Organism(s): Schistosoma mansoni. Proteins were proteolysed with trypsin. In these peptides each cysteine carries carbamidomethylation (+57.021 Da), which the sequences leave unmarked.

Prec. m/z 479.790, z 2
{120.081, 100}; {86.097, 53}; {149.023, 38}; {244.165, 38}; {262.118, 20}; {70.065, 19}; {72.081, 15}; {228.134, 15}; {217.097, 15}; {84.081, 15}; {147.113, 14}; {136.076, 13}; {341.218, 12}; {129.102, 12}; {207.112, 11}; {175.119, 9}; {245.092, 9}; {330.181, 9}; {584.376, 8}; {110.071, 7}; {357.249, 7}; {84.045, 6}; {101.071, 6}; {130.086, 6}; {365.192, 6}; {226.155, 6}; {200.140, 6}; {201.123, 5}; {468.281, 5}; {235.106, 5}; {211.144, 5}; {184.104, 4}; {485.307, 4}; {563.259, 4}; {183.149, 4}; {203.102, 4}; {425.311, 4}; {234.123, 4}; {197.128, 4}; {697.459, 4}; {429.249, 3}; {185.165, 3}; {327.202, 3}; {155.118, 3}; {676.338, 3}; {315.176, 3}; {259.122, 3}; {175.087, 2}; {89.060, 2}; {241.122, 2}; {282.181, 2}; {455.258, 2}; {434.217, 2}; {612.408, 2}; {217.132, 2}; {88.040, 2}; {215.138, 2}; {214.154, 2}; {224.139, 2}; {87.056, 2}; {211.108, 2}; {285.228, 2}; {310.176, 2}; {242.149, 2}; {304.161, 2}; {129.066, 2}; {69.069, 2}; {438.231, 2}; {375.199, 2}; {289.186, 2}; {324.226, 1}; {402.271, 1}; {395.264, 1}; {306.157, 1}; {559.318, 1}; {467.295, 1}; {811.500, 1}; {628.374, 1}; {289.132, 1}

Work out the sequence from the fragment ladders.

Precursor (2+) at m/z 479.790: neutral mass 957.565 Da.

y-ion series, C-terminus onward, starting at 19.018 (water plus a proton):
y1 147.113: +128.095 = K
y2 244.165: +97.052 = P
y3 357.249: +113.084 = L/I
y4 485.307: +128.058 = Q
y5 584.376: +99.069 = V
y6 697.459: +113.083 = L/I
y7 811.500: +114.041 = N
Last y ion to whole peptide (MH+): 147.07 = F

The b series is read from the N-terminus and starts from a proton (1.007):
b2 262.118: +261.111 = a gap that may be F + N (this step gives no order)
b3 375.199: +113.081 = L/I

The peptide that matches is FNIVQLPK, with a calculated mass of 957.565 Da. The masses do not tell L from I, so that choice is not read from the ladders.

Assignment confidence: firm, 99%
Assigned peaks: 147.113 -> y1, 244.165 -> y2, 357.249 -> y3, 485.307 -> y4, 584.376 -> y5, 697.459 -> y6, 811.500 -> y7, 262.118 -> b2, 375.199 -> b3, 129.102 -> y1-18, 130.086 -> y1-17, 226.155 -> y2-18, 467.295 -> y4-18, 468.281 -> y4-17, 245.092 -> b2-17, 234.123 -> a2, 183.149 -> internal-LP-28, 200.140 -> internal-NI-28, 211.144 -> internal-LP, 214.154 -> internal-QL-28, 228.134 -> internal-NI, 242.149 -> internal-QL, 327.202 -> internal-NIV, 341.218 -> internal-IVQ, 455.258 -> internal-NIVQ, 70.065 -> Imm-P, 72.081 -> Imm-V, 84.045 -> Imm-Q-17, 84.081 -> Imm-K-17, 86.097 -> Imm-L/I, 87.056 -> Imm-N, 101.071 -> Imm-Q, 120.081 -> Imm-F